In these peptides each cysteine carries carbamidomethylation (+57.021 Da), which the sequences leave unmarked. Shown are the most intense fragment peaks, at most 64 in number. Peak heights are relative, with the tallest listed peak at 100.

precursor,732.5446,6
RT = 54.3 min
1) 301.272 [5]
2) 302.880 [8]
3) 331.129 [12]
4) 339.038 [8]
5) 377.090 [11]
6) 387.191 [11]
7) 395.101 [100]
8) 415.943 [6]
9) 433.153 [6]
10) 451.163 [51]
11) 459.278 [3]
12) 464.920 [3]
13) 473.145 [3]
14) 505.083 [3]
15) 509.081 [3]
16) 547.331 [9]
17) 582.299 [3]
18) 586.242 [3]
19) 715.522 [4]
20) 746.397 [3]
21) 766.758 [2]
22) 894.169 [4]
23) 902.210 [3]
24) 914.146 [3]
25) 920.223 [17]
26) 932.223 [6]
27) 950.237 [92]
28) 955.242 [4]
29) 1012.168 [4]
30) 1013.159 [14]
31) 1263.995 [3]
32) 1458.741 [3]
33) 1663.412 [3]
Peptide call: not identified

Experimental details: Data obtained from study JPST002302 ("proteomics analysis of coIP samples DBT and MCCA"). Sample species: Mus musculus. Conditions of this sample: genotype: wild type; treatment: anti-MCCA antibody pull-down. enzyme=trypsin. Spectra were recorded on Q Exactive using HCD fragmentation.